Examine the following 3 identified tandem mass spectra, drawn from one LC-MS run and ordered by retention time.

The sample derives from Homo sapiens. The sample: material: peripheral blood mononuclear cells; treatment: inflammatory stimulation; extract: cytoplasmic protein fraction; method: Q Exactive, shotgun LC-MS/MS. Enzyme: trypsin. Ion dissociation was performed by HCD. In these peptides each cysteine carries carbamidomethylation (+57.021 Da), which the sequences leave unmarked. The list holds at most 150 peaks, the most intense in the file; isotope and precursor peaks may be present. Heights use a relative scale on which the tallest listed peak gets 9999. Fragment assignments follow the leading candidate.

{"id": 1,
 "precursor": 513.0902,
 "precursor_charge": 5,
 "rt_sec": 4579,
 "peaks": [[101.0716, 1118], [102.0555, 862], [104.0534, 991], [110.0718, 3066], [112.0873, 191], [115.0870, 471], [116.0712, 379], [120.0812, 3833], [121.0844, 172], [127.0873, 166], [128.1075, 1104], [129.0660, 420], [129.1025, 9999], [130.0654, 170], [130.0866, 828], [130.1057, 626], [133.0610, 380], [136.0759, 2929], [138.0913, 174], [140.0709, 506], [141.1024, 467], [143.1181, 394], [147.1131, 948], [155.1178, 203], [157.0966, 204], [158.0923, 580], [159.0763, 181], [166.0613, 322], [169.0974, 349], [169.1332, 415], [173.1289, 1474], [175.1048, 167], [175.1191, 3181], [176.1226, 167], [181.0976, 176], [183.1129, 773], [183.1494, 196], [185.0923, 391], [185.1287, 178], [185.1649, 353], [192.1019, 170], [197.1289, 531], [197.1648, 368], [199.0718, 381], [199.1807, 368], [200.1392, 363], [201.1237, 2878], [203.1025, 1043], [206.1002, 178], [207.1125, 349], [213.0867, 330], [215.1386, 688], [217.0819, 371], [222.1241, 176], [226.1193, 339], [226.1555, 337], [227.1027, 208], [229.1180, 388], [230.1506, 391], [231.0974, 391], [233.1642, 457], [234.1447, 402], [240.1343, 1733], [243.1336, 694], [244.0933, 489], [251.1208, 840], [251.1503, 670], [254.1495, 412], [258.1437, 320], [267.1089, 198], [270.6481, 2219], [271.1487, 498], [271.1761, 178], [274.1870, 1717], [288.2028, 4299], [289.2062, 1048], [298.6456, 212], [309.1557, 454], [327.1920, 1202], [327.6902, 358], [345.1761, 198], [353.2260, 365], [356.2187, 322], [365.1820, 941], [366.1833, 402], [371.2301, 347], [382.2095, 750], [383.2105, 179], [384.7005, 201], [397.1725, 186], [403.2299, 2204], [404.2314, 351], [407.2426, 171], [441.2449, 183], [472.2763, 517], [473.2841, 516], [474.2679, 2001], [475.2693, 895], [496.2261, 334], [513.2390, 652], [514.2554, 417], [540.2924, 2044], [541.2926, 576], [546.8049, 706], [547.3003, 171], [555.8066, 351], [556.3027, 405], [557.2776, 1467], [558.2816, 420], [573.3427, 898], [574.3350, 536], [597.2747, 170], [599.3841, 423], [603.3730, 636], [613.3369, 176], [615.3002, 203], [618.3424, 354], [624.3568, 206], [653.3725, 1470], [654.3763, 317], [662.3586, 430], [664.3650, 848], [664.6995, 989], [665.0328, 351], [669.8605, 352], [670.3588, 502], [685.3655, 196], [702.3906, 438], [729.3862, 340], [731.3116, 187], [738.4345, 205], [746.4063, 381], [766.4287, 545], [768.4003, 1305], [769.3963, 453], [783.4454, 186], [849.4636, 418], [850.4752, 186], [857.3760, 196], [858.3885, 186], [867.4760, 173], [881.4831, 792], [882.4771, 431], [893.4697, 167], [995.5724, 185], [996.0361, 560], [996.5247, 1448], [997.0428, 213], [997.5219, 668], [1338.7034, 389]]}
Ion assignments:
| m/z | ion |
|---|---|
| 175.1191 | y1 |
| 110.0718 | imm(H) |
| 136.0759 | imm(Y) |
| 201.1237 | b2 |
| 270.6481 | y4 2+ |
| 403.2299 | y3 |
| 540.2924 | y4 |
| 274.1870 | y2 |
| 173.1289 | a2 |
| 653.3725 | y5 |
| 768.4003 | y6 |
| 327.1920 | y5 2+ |
| 664.6995 | y16 3+ iso1 |
| 102.0555 | imm(E) |
| 664.3650 | y16 3+ |
| 881.4831 | y7 |
| 183.1129 | b2-H2O |
| 603.3730 | internal PVRHL |
| 158.0923 | y1-NH3 |
| 541.2926 | y4 iso1 |
| 996.0361 | y16 2+ |
| 472.2763 | internal TEKI |
| 271.1487 | y4 2+ iso1 |
| 327.6902 | y5 2+ iso1 |
| 404.2314 | y3 iso1 |
| 665.0328 | y16 3+ iso2 |
| 371.2301 | internal EKI |
| 654.3763 | y5 iso1 |
| 384.7005 | y6 2+ |
| 345.1761 | internal TKD |
| 112.0873 | imm(R-NH3) |
| 441.2449 | y7 2+ |
| 176.1226 | y1 iso1 |
Ranking:
- VTEKIPVRHLYTKDIDIHEVR (confidence 99%)

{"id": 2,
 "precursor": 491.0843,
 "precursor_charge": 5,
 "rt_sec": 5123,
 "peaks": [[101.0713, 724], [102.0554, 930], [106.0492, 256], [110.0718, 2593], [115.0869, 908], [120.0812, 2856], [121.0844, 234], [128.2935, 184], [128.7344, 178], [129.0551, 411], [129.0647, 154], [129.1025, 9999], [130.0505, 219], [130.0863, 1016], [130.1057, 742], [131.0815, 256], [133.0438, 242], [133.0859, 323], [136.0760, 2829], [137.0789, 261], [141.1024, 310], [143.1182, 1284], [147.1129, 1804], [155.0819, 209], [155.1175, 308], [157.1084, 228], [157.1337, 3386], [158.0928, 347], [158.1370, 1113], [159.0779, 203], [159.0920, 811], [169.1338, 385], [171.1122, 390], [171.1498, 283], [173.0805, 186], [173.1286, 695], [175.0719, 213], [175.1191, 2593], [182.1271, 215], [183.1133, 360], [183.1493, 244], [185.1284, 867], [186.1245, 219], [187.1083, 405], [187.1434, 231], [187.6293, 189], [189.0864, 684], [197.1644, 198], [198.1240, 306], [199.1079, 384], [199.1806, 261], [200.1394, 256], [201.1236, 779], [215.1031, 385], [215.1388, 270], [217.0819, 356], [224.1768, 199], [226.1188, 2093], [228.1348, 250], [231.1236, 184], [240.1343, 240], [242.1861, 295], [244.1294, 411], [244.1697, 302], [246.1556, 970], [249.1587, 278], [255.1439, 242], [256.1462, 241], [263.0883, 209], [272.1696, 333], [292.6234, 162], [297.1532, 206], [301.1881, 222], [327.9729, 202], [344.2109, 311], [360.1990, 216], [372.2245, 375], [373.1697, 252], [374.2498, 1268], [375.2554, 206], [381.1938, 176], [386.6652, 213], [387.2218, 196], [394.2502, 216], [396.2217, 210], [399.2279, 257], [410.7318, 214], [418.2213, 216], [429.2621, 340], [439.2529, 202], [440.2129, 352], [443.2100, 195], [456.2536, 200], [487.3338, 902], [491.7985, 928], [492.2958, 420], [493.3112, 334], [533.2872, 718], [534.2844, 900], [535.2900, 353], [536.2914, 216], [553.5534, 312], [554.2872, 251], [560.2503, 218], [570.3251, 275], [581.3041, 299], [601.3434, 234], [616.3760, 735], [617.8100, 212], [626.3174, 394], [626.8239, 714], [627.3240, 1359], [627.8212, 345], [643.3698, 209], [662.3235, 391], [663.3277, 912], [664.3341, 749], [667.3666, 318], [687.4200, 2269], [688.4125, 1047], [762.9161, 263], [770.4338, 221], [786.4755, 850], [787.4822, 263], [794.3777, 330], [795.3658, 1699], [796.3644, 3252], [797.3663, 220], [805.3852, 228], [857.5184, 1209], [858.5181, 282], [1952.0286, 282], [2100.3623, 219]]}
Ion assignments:
| m/z | ion |
|---|---|
| 175.1191 | y1 |
| 687.4200 | y6 |
| 374.2498 | y3 |
| 857.5184 | y8 |
| 246.1556 | y2 |
| 102.0554 | imm(E) |
| 487.3338 | y4 |
| 786.4755 | y7 |
| 616.3760 | y5 |
| 101.0713 | imm(Q) |
| 158.0928 | y1-NH3 |
| 429.2621 | y8 2+ |
| 493.3112 | y9 2+ |
| 344.2109 | y6 2+ |
| 244.1697 | y4 2+ |
| 242.1861 | b2 |
| 858.5181 | y8 iso1 |
| 787.4822 | y7 iso1 |
| 762.9161 | y14-NH3 2+ |
| 157.1084 | y1-H2O |
| 375.2554 | y3 iso1 |
| 224.1768 | b2-H2O |
| 187.6293 | y3 2+ |
Ranking:
- KLKEDKAPQVDVDKAVAELKAR (confidence 90%)

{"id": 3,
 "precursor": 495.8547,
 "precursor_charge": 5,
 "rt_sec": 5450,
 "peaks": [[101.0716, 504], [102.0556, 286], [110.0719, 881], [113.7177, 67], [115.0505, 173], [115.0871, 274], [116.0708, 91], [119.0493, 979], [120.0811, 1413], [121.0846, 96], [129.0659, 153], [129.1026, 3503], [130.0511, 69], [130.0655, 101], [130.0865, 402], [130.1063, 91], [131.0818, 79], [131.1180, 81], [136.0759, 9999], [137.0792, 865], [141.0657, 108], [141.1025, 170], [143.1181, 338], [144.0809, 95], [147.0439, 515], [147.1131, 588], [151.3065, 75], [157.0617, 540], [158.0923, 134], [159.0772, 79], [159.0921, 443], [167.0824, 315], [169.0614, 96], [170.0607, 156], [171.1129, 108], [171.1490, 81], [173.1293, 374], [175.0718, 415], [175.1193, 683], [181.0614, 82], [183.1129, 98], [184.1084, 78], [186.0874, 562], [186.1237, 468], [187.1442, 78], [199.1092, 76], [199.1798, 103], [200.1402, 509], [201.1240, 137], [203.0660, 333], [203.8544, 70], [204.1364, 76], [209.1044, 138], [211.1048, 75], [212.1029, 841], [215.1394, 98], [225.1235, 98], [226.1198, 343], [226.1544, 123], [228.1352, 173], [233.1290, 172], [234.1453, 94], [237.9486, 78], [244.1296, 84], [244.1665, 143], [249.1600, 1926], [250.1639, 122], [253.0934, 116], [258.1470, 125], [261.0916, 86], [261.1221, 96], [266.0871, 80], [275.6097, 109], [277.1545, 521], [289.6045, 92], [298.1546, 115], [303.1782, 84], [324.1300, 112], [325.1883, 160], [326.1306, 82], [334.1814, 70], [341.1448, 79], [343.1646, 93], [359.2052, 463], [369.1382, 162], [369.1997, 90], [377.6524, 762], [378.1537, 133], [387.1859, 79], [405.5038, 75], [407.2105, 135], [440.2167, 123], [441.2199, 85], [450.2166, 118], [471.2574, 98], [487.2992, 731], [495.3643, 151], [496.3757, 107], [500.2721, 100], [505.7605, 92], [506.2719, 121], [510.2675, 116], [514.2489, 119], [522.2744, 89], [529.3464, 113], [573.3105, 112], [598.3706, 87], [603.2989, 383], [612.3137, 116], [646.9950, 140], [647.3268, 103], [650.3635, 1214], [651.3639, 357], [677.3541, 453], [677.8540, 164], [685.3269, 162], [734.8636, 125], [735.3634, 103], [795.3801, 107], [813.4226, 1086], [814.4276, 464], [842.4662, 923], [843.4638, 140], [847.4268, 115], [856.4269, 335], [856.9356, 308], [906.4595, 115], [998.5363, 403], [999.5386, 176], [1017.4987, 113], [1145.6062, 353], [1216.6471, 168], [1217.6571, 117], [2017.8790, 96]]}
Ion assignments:
| m/z | ion |
|---|---|
| 136.0759 | imm(Y) |
| 129.1026 | y1-H2O |
| 249.1600 | a2 |
| 120.0811 | imm(F) |
| 650.3635 | y5 |
| 813.4226 | y6 |
| 110.0719 | imm(H) |
| 137.0792 | imm(Y) iso1 |
| 212.1029 | internal PN |
| 487.2992 | y4 |
| 147.1131 | y1 |
| 277.1545 | b2 |
| 200.1402 | internal NI-CO |
| 186.1237 | internal GK |
| 814.4276 | y6 iso1 |
| 677.3541 | y11 2+ |
| 998.5363 | y8 |
| 130.0865 | y1-NH3 |
| 651.3639 | y5 iso1 |
| 1145.6062 | y9 |
| 856.4269 | y14 2+ |
| 856.9356 | y14 2+ iso1 |
| 999.5386 | y8 iso1 |
| 228.1352 | internal NI |
| 233.1290 | internal YP-CO |
| 1216.6471 | y10 |
| 677.8540 | y11 2+ iso1 |
| 325.1883 | internal PNI |
| 244.1665 | y2 |
| 646.9950 | y16 3+ |
| 209.1044 | internal HA |
| 407.2105 | y6 2+ |
| 734.8636 | y12 2+ |
| 226.1544 | y2-H2O |
| 440.2167 | b3 |
| 250.1639 | a2 iso1 |
| 1217.6571 | y10 iso1 |
| 253.0934 | internal DH |
| 847.4268 | y14-H2O 2+ |
| 324.1300 | internal DHA |
| 573.3105 | y9 2+ |
| 735.3634 | y12 2+ iso1 |
| 647.3268 | y16 3+ iso1 |
| 471.2574 | y7 2+ |
| 121.0846 | imm(F) iso1 |
| 261.1221 | internal YP |
| 244.1296 | internal DK |
| 184.1084 | internal PN-CO |
Ranking:
- YLYPNIDKDHAFGKYYSRPK (confidence 99%)